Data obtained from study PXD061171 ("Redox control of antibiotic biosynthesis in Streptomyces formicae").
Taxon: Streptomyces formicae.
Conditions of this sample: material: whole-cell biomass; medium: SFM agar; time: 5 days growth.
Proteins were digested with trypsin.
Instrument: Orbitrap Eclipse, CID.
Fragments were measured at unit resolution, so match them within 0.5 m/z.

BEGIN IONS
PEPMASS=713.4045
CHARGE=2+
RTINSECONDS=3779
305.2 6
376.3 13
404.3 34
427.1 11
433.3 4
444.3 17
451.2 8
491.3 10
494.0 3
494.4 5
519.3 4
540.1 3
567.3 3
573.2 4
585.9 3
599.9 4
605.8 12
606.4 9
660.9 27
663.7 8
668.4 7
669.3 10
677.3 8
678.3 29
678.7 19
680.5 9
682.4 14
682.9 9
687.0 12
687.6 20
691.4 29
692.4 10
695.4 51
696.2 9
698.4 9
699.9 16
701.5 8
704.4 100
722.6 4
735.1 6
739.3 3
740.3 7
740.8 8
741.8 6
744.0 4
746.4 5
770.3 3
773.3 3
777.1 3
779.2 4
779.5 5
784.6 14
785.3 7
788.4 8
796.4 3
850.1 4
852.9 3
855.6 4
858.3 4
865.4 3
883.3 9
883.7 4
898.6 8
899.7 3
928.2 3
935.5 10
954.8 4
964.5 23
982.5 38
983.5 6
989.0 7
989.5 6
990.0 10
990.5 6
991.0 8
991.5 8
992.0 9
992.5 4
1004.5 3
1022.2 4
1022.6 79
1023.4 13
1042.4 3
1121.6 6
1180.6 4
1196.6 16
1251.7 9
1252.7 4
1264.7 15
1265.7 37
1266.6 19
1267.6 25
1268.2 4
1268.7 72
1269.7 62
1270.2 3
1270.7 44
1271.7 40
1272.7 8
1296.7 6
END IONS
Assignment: (+304.21)-VSFTGSVPTAR
Posterior probability: 99%
Close rivals: none in contention
PTMs: a TMTpro tag on the N-terminus
Calculated monoisotopic mass: 1424.7948 Da
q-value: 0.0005
Source protein: 5-carboxymethyl-2-hydroxymuconate semialdehyde dehydrogenase (KY5_2590c, A0A291Q7U1)
Organism: Streptomyces formicae
Explained peaks: 704.4 is prec-H2O^2+, 1022.6 is y10, 982.5 is b7, 404.3 is b1, 964.5 is b7-H2O, 444.3 is y4, 376.3 is a1, 1023.4 is y10 M+1, 427.1 is y4-NH3, 935.5 is y9, 491.3 is b2, 1251.7 is b10, 788.4 is y8, 983.5 is b7 M+1, 1252.7 is b10 M+1, 1180.6 is b9, 770.3 is y8-H2O, 796.4 is b5, 1004.5 is y10-H2O